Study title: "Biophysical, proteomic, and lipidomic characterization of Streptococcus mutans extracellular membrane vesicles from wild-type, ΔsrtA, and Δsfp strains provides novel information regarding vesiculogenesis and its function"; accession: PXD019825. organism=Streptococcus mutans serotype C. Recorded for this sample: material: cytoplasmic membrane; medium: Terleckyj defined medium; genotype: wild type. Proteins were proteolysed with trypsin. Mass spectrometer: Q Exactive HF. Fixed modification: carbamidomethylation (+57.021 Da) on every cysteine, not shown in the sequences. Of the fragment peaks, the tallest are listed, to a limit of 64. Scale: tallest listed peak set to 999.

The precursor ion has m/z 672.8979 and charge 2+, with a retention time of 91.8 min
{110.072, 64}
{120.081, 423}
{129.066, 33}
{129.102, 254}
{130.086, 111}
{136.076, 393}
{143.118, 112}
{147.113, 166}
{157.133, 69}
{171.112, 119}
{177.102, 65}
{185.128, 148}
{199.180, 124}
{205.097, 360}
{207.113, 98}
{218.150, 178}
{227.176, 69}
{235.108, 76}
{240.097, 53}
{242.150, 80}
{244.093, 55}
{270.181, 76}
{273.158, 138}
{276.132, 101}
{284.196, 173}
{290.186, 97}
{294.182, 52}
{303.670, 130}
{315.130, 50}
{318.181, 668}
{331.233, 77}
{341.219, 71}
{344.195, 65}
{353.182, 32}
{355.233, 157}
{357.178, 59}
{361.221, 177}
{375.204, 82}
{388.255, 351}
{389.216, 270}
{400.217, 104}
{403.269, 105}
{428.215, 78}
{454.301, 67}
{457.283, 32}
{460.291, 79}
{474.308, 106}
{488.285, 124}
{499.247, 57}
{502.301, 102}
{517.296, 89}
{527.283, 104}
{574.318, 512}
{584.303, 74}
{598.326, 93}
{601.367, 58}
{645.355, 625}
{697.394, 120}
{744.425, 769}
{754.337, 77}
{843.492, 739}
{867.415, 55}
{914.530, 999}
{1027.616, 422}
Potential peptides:
1) FGIIAVVAGEGLAK (0.99)
Modified residues: none
Formula: C63H105N15O17
Share of listed intensity explained: 75%
Bond coverage: 12 of 13
Organism: Streptococcus mutans
Peak labels: 147.113 -> y(1) | 218.150 -> y(2) | 331.233 -> y(3) | 388.255 -> y(4) | 517.296 -> y(5) | 574.318 -> y(6) | 645.355 -> y(7) | 744.425 -> y(8) | 843.492 -> y(9) | 914.530 -> y(10) | 1027.616 -> y(11) | 205.097 -> b(2) | 318.181 -> b(3) | 502.301 -> b(5) | 601.367 -> b(6) | 129.102 -> y(1)-18 | 130.086 -> y(1)-17 | 177.102 -> a(2) | 290.186 -> a(3) | 474.308 -> a(5) | 129.066 -> internal-AG | 143.118 -> internal-GI-28 | 157.133 -> internal-IA-28 | 171.112 -> internal-GI | 185.128 -> internal-IA | 199.180 -> internal-II-28 | 227.176 -> internal-II | 242.150 -> internal-GLA | 244.093 -> internal-GEG | 270.181 -> internal-AVV | 284.196 -> internal-GII | 315.130 -> internal-AGEG | 341.219 -> internal-AVVA | 355.233 -> internal-GIIA | 357.178 -> internal-VAGE | 120.081 -> imm(F)